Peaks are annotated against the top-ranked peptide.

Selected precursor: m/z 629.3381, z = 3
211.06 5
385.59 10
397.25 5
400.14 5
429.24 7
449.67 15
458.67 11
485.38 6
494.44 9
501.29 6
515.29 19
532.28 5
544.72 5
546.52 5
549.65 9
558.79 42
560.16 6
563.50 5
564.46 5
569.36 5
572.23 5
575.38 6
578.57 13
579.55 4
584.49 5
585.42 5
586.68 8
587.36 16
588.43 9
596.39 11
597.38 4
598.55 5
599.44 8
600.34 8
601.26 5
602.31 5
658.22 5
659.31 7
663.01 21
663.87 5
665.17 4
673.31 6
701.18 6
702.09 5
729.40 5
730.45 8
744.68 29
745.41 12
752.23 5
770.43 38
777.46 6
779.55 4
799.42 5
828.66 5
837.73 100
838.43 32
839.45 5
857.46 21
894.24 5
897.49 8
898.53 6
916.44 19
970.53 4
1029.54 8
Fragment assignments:
m/z 429.24: y_9^2
m/z 458.67: b_8^2
m/z 485.38: y_5
m/z 515.29: b_9^2
m/z 558.79: b_10^2
m/z 600.34: b_5-NH3
m/z 673.31: y_7
m/z 730.45: b_6
m/z 770.43: y_8
m/z 799.42: b_7-H2O
m/z 857.46: y_9
m/z 916.44: b_8
m/z 970.53: y_10
m/z 1029.54: b_9
Best hit: M[Oxidation]ERPSISVISPTSPGALK, probability 90%
Mods: oxidation on M1 | Calculated monoisotopic mass: 1884.9979 Da | Observed mass: 1884.992 Da | Residues whose order the peaks leave open: M1-I6, S7-V8, T12-S13, P14-K18

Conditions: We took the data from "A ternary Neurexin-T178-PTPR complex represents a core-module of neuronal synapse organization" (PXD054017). The study's record names Mus musculus and Rattus norvegicus. Experimental condition: material: brain membrane fraction; treatment: affinity purification with anti-NRX1A; method: Orbitrap Elite, CID top10. The protease here was trypsin. The data were collected using CID fragmentation. Expect fragment mass errors of up to 0.5 m/z.